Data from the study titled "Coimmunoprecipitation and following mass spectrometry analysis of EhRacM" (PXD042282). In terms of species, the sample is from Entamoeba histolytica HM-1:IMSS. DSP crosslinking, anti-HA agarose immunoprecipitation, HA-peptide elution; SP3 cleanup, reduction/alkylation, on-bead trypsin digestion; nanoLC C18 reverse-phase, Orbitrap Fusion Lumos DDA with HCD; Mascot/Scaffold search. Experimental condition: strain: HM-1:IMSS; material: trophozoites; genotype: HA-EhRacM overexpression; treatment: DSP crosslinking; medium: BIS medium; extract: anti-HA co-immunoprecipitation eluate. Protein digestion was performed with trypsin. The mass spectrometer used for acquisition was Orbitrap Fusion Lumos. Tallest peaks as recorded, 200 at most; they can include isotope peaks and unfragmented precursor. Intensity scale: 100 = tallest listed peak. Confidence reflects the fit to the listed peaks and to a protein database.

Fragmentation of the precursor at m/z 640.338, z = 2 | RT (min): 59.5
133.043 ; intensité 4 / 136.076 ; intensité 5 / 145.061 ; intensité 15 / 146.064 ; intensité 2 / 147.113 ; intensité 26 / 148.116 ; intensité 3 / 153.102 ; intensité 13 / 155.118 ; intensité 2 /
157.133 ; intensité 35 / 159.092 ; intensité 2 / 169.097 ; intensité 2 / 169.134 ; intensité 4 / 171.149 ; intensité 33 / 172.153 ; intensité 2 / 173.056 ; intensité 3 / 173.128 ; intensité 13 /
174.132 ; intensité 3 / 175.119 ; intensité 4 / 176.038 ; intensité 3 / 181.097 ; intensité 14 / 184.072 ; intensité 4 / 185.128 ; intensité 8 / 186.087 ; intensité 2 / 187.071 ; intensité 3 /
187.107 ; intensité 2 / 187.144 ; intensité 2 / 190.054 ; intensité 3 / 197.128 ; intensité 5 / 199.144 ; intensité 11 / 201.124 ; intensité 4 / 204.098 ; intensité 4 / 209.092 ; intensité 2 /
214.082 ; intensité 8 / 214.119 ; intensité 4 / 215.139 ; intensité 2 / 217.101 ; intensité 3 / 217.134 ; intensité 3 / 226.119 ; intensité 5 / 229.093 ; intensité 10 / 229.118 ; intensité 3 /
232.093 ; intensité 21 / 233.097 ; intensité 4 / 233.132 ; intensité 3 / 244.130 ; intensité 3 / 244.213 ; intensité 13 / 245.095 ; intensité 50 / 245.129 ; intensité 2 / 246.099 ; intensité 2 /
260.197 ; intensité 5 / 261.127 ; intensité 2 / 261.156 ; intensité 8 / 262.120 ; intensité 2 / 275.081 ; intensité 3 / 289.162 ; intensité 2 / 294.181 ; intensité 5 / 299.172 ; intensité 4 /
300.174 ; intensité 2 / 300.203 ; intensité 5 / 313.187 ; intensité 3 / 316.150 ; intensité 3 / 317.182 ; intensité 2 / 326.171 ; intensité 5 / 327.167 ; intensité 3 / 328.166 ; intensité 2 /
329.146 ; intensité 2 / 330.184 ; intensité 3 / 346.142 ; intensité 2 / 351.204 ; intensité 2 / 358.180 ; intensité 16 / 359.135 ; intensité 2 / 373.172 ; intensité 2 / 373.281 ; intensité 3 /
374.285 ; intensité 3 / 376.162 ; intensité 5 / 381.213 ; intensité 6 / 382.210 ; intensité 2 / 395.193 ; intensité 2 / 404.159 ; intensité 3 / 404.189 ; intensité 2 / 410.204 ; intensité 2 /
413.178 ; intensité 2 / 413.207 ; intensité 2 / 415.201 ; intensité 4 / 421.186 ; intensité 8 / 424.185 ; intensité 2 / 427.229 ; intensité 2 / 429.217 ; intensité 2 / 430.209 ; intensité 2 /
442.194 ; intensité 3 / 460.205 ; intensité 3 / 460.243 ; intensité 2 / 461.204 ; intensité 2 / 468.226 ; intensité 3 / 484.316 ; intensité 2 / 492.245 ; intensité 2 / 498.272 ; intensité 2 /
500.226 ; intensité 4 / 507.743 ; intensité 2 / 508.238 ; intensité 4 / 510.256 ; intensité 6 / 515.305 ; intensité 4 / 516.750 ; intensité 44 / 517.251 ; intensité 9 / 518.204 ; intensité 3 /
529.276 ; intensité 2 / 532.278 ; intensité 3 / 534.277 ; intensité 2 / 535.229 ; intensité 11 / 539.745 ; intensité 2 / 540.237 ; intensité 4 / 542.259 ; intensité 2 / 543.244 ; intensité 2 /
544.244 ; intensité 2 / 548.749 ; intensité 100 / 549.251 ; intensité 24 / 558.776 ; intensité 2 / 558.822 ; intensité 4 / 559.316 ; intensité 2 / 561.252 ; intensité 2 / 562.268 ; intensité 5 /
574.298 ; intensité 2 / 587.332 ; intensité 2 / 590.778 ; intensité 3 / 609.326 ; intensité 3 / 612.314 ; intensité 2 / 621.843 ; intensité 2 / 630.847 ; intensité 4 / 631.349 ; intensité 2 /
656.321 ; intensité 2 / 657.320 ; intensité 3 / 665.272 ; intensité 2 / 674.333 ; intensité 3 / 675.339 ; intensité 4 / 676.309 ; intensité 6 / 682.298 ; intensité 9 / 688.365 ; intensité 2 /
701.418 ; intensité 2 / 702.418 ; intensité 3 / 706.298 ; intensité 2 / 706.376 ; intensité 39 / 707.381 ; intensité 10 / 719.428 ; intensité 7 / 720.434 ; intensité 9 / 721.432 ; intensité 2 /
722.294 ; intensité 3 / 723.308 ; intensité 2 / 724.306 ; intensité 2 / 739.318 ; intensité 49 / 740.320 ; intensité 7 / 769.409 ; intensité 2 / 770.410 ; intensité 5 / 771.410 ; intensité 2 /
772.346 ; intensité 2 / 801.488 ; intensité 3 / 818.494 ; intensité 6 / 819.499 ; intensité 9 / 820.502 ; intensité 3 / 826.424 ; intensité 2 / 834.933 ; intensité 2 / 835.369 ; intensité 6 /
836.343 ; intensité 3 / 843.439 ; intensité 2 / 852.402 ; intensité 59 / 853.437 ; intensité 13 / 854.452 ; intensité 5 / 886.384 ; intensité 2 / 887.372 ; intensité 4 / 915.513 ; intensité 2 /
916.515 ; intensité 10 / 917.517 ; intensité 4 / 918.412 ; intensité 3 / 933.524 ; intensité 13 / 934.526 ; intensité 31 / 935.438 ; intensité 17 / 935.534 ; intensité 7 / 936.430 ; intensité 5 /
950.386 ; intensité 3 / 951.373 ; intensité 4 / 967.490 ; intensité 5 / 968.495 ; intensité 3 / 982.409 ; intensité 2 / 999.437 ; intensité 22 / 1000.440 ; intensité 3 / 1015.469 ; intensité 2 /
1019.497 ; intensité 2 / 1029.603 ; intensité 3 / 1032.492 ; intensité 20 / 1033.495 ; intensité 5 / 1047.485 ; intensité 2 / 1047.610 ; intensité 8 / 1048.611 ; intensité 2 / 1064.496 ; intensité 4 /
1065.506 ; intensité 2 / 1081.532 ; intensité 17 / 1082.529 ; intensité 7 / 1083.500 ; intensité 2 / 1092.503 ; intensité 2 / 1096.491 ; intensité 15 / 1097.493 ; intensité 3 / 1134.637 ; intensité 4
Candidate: VVNNFPVESFK
Conf.: 99%
Molecular formula: C60H90N14O17 | Intensity explained: 15% | Bond coverage: 9 of 10 | Source protein: EhCdc50 protein (EhCdc50, C4M6E4) | Observed mass: 1278.661 Da
Annotated peaks: y1 at 147.113, y1 M+1 at 148.116, a2 at 171.149, a2 M+1 at 172.153, b2 at 199.144, y2 at 294.181, b3 at 313.187, y3 at 381.213, b4-NH3 at 410.204, b4 at 427.229, y4-H2O at 492.245, y4 at 510.256, b5 at 574.298, y5 at 609.326, y6-H2O at 688.365, y6 at 706.376, y6 M+1 at 707.381, y8 at 967.490, y8 M+1 at 968.495, y9-NH3 at 1064.496, y9-NH3 M+1 at 1065.506, y9 at 1081.532, y9 M+1 at 1082.529
Another precursor seems to contribute: ALPM(ox)LGFNC(cam)NK, 2+, precursor 640.81. Ions: b2 at 185.128, y2 at 261.156, y3 at 421.186, b4 at 429.217, y4 at 535.229, y5 at 682.298, y6 at 739.318, y7 at 852.402, y8 at 999.437, y9 at 1096.491